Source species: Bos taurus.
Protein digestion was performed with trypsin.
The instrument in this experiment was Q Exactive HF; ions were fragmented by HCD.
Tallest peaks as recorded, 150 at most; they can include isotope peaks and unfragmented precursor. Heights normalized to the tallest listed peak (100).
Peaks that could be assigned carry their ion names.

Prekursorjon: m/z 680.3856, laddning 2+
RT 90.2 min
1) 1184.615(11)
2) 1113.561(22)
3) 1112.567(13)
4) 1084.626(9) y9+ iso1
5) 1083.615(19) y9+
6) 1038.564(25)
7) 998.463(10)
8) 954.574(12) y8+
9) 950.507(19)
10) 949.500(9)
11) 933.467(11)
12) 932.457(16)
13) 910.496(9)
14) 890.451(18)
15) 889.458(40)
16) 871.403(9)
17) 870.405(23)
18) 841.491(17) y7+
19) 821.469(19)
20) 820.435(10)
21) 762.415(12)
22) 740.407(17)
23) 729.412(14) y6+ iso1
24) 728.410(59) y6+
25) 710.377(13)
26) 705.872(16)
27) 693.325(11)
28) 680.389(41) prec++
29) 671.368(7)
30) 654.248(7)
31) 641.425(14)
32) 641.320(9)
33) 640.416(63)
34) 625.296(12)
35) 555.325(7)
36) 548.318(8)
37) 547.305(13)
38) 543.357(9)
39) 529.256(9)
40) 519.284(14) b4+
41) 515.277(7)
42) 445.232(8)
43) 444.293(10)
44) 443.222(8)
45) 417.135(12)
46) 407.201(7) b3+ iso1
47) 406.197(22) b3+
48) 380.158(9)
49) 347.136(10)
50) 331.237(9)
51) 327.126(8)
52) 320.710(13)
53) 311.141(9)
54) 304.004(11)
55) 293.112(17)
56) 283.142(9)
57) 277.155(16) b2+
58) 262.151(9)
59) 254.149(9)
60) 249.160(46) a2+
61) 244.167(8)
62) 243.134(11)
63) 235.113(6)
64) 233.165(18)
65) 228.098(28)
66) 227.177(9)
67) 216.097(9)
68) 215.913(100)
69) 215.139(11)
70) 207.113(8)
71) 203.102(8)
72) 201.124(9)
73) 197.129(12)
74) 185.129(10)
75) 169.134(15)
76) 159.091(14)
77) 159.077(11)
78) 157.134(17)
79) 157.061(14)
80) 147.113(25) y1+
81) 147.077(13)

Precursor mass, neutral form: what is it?
Mass (neutral) 1358.757 Da, computed as (m/z − 1.00728) × 2.

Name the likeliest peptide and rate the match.
IYELLPHISFK (99%)

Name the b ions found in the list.
b2, b3 and b4.

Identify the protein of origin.
Eukaryotic translation initiation factor 4E family member 3 (EIF4E3, A0AAA9S9N7), residues 211 to 221.